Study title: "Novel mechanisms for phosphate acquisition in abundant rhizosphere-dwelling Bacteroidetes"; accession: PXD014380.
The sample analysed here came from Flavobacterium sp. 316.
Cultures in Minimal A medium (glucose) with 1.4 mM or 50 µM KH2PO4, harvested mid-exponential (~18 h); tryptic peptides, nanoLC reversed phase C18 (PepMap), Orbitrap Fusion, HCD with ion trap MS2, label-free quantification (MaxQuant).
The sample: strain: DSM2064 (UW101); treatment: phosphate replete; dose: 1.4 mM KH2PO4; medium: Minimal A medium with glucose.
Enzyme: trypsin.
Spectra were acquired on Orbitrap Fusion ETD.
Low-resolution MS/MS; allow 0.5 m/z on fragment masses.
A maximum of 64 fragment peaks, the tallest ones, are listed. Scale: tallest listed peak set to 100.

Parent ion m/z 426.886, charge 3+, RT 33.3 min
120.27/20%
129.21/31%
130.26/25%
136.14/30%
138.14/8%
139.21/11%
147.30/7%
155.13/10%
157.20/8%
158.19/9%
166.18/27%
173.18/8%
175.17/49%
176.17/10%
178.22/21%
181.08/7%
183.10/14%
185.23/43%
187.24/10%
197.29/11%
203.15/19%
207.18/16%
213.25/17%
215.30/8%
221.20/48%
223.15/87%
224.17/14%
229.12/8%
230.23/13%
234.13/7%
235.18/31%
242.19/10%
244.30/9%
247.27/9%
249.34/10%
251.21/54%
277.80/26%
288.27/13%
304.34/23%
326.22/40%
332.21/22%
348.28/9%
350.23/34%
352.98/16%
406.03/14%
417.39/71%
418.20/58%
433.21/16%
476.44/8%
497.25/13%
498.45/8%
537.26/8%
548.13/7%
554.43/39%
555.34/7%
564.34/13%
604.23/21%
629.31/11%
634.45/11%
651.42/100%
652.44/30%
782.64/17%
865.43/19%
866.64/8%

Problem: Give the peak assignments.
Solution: 175.17 y1 | 304.34 y2 | 417.39 y3 | 554.43 y4 | 277.80 y4^2 | 651.42 y5 | 782.64 y6 | 251.21 b2 | 350.23 b3 | 497.25 b4 | 249.34 b4^2 | 157.20 y1-18 | 158.19 y1-17 | 332.21 b3-18 | 223.15 a2 | 326.22 y5^2 or b8^3 | 555.34 y4 M+1 | 652.44 y5 M+1

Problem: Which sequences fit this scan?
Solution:
- HLVM[Oxidation]MPHIER	95%

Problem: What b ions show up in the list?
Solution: b2, b3 and b4.

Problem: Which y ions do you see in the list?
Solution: y1, y2, y3, y4, y5 and y6.

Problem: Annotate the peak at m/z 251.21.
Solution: The ion at m/z 251.21 is b2, corresponding to the first 2 residues (HL), charge 1+.

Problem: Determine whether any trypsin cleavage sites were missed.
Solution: Missed sites: 0.